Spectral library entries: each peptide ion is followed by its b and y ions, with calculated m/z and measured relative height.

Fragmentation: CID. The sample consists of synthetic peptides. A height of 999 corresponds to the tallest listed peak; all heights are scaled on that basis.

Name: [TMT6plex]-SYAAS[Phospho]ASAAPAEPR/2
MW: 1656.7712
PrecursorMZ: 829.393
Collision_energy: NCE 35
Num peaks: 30
272.172 310 y2
317.202 30 b1
356.193 50 y7^2+
399.709 30 y8^2+
401.214 60 y3
435.227 30 y9^2+
472.251 30 y4
480.266 120 b2
551.303 110 b3
569.304 659 y5
589.764 30 y12^2+
622.340 270 b4
640.341 390 y6
671.295 100 y13^2+
711.378 140 y7
789.338 999 b5
798.410 819 y8
860.375 20 b6
869.448 410 y9
947.407 20 b7
1018.444 80 b8
1036.446 80 y10
1089.482 390 b9
1107.483 20 y11
1178.520 50 y12
1186.534 20 b10
1257.571 50 b11
1341.583 20 y13
1386.614 210 b12
1483.667 70 b13

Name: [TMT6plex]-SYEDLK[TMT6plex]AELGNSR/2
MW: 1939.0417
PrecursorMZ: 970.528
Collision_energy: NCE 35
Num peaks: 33
317.202 40 b1
376.194 30 y3
433.215 50 y4
480.266 50 b2
546.299 320 y5
552.322 20 y8^2+
597.842 40 b6^2+
609.308 689 b3
633.361 30 b7^2+
666.378 140 y10^2+
675.342 80 y6
697.882 140 b8^2+
724.335 999 b4
730.899 40 y11^2+
746.379 180 y7
754.424 60 b9^2+
782.935 50 b10^2+
812.431 80 y12^2+
837.419 60 b5
839.956 140 b11^2+
883.472 230 b12^2+
1103.637 110 y8
1194.677 160 b6
1216.721 869 y9
1265.714 90 b7
1331.748 150 y10
1394.757 270 b8
1460.791 50 y11
1507.841 60 b9
1564.862 20 b10
1623.854 60 y12
1678.905 20 b11
1765.937 90 b12

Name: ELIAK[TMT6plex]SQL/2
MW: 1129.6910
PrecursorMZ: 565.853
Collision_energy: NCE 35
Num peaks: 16
243.134 100 b2
260.160 20 y2
347.193 120 y3
356.218 70 b3
388.247 60 y5^2+
392.760 60 b5^2+
427.255 190 b4
436.276 120 b6^2+
444.789 390 y6^2+
500.305 999 b7^2+
501.331 70 y7^2+
704.450 160 y4
775.488 310 y5
784.513 190 b5
871.545 70 b6
888.572 50 y6

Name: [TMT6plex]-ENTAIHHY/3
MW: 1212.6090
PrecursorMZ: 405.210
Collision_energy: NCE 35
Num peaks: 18
182.081 280 y1
228.603 40 y3^2+
285.145 200 y4^2+
319.140 240 y2
320.664 150 y5^2+
359.213 100 b1
371.188 100 y6^2+
428.209 20 y7^2+
448.245 120 b6^2+
456.199 340 y3
473.256 999 b2
516.775 799 b7^2+
569.283 709 y4
574.303 450 b3
640.320 120 y5
645.341 250 b4
758.425 30 b5
895.484 20 b6

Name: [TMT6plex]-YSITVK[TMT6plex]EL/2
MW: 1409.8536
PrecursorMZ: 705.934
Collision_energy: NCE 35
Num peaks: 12
393.234 220 b1
480.266 220 b2
575.865 460 b6^2+
593.350 180 b3
618.402 320 y3
640.387 999 b7^2+
694.397 150 b4
717.471 130 y4
793.466 140 b5
818.518 400 y5
931.603 160 y6
1018.635 450 y7

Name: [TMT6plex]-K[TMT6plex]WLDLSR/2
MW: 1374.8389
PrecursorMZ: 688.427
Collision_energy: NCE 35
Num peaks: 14
262.151 20 y2
375.235 699 y3
490.262 40 y4
501.313 210 b4^2+
557.855 60 b5^2+
587.428 120 b1
601.371 120 b6^2+
603.346 30 y5
773.507 40 b2
789.425 80 y6
886.591 50 b3
1001.618 999 b4
1114.703 30 b5
1201.734 110 b6

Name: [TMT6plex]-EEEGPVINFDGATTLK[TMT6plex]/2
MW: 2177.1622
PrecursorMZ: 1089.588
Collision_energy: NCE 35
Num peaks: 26
359.213 40 b1
376.276 90 y1
488.255 90 b2
489.360 60 y2
590.407 70 y3
617.298 180 b3
674.319 100 b4
691.455 60 y4
762.492 30 y5
771.372 40 b5
819.514 999 y6
870.441 240 b6
934.541 230 y7
983.525 250 b7
1097.568 100 b8
1195.652 190 y9
1244.636 130 b9
1308.736 100 y10
1359.663 719 b10
1416.684 20 b11
1487.722 30 b12
1504.857 50 y12
1561.879 100 y13
1690.921 30 y14
1802.901 30 b15
1819.964 10 y15

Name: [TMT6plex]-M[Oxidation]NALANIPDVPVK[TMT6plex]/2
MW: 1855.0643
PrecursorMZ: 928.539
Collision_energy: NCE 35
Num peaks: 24
376.276 180 y1
377.206 40 b1
475.344 20 y2
491.249 20 b2
562.286 60 b3
572.397 619 y3
647.900 20 y10^2+
671.465 819 y4
675.370 100 b4
683.419 20 y11^2+
746.407 110 b5
786.492 30 y5
860.450 240 b6
883.545 999 y6
973.534 569 b7
996.629 100 y7
1110.672 140 y8
1181.709 150 y9
1185.614 380 b9
1284.682 230 b10
1294.793 60 y10
1365.830 20 y11
1479.873 30 y12
1480.803 60 b12

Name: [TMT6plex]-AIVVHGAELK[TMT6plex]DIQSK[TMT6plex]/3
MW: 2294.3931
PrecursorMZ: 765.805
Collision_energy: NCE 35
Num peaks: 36
301.207 194 b1
375.247 45 b5^2+
376.276 179 y1
403.758 30 b6^2+
414.291 283 b2
463.308 149 y2
503.798 30 b8^2+
513.360 432 b3
560.340 60 b9^2+
588.871 75 y6^2+
591.366 209 y3
612.428 388 b4
645.413 388 y7^2+
704.450 641 y4
709.935 283 y8^2+
738.969 283 b10^2+
745.453 268 y9^2+
749.487 194 b5
773.964 313 y10^2+
796.482 999 b11^2+
806.509 75 b6
819.477 239 y5
842.493 760 y11^2+
853.024 224 b12^2+
877.546 60 b7
892.028 552 y12^2+
917.054 224 b13^2+
941.562 537 y13^2+
960.570 75 b14^2+
998.104 209 y14^2+
1006.588 119 b8
1119.672 45 b9
1176.735 75 y6
1289.819 15 y7
1418.862 15 y8
1546.921 30 y10

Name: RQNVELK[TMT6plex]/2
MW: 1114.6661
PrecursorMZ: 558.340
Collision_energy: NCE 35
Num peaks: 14
285.167 80 b2
359.239 80 y4^2+
376.276 879 y1
399.210 80 b3
416.260 80 y5^2+
480.290 200 y6^2+
489.360 759 y2
498.278 200 b4
618.402 280 y3
627.321 519 b5
717.471 240 y4
740.405 240 b6
831.514 200 y5
959.572 999 y6

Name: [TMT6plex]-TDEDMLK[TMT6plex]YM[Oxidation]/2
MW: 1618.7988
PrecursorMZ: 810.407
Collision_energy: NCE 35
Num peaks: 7
446.245 333 b2
645.301 333 y8^2+
646.352 888 b7^2+
690.314 555 b4
727.884 999 b8^2+
930.499 333 y5
1174.569 111 y7

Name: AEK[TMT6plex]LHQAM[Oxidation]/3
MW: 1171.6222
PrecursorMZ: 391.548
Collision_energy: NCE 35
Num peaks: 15
166.053 250 y1
201.087 100 b2
237.090 70 y2
279.676 100 b3^2+
308.150 10 y5^2+
365.149 579 y3
404.748 120 b5^2+
468.777 330 b6^2+
486.779 559 y6^2+
502.208 70 y4
504.295 999 b7^2+
551.300 50 y7^2+
558.345 50 b3
615.292 60 y5
671.429 10 b4

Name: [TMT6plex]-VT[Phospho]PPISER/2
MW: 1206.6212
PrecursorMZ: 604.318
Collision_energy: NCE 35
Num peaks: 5
329.239 20 b1
510.253 220 b2
698.383 999 y6
817.442 10 b5
1033.517 10 b7

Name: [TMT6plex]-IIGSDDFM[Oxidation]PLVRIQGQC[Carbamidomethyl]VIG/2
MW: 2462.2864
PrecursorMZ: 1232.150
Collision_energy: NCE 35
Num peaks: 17
456.338 230 b2
715.419 845 b5
830.446 999 b6
916.003 307 b14^2+
977.514 307 b7
1008.543 154 b16^2+
1030.546 384 y9
1061.027 384 y19^2+
1088.558 230 b17^2+
1124.550 461 b8
1129.615 230 y10
1138.092 615 b18^2+
1194.635 922 b19^2+
1339.751 538 y12
1433.755 77 b11
1633.855 307 y14
1748.882 230 y15